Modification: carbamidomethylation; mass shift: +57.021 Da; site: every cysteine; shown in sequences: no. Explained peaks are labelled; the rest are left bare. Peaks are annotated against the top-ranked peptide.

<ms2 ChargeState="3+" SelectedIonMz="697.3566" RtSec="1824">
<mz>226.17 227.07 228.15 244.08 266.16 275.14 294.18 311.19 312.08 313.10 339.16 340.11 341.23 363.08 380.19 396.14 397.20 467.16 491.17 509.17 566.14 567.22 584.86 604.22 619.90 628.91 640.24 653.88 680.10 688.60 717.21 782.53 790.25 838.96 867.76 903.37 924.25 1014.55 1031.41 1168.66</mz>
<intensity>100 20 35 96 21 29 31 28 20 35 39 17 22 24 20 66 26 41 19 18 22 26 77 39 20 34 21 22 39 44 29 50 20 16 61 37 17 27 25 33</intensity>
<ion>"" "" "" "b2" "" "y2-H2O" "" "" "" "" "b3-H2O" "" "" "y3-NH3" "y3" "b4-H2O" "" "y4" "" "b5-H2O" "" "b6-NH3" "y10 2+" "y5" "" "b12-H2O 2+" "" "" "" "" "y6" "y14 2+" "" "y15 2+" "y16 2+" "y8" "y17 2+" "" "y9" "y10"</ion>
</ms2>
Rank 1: ENLGLGIPQHQSVLHSSHH - 0.99
Molecular formula: C90H140N30O28
Calculated monoisotopic mass: 2089.0453 Da
Mass error: +1.3 ppm
Explained intensity: 57%
Bonds covered: 11 of 18
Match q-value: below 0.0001
Protein: N-acetyl-S-alkylcysteine sulfoxide monooxygenase (cmoJ, O34974)
Location: 424-442
Order not fixed by the main ion series: E1-N2, G6-Q9, S12-V13, S17-H19

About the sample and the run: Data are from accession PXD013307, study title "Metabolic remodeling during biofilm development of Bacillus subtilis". The origin of the sample is Bacillus subtilis subsp. subtilis NCIB 3610 = ATCC 6051 = DSM 10. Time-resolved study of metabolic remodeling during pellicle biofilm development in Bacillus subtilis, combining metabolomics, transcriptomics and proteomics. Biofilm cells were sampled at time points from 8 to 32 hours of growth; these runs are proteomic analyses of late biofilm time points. Sample conditions: strain: NCIB 3610; material: pellicle biofilm cells; time: 28 h. The peptides result from digestion with trypsin. Which fragmentation method? HCD. MS2 resolution: low (0.5 m/z tolerance).